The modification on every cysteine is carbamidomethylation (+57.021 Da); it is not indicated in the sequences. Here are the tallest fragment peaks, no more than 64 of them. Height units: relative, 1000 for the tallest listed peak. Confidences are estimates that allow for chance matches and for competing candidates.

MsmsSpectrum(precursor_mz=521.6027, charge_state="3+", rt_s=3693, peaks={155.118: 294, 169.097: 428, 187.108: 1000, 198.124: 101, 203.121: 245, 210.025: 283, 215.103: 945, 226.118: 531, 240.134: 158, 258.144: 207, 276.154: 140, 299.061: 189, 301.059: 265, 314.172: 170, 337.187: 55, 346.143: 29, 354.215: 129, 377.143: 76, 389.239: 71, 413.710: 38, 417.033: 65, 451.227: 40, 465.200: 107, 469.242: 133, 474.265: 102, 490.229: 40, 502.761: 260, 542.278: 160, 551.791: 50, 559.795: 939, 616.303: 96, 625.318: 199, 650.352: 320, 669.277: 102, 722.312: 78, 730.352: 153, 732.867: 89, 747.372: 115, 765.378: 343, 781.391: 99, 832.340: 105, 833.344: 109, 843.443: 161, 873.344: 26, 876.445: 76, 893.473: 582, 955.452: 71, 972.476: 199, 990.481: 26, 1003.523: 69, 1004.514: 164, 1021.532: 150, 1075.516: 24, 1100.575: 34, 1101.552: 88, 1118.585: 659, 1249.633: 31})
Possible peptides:
  VDVMPQKDFNLEK | 99%
Modified residues: none
Calculated mass: 1561.7810 Da
Precursor error: +3.3 ppm
Specificity: one end was not made by the enzyme
Residues the ladder does not order: V1-D2, F9-N10, E12-K13
Fragment ions:
187.108 → a(2)
198.124 → int. PQ-CO
215.103 → b(2)
226.118 → int. PQ
258.144 → y(2)-H2O
276.154 → y(2)
314.172 → b(3)
346.143 → int. DVM
354.215 → int. PQK
377.143 → int. DFN
389.239 → y(3)
469.242 → int. PQKD
490.229 → int. DFNL
502.761 → y(8)-NH3 2+
559.795 → y(9) 2+
625.318 → y(10) 2+
650.352 → y(5)
730.352 → int. PQKDFN
747.372 → y(6)-H2O
765.378 → y(6)
781.391 → b(7)-NH3
876.445 → y(7)-NH3
893.473 → y(7)
1003.523 → y(8)-H2O
1004.514 → y(8)-NH3
1021.532 → y(8)
1100.575 → y(9)-H2O
1101.552 → y(9)-NH3
1118.585 → y(9)
1249.633 → y(10)

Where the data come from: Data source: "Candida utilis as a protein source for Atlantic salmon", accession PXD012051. The sample was obtained from Salmo salar. The digesting enzyme was trypsin. Spectrometer: Q Exactive.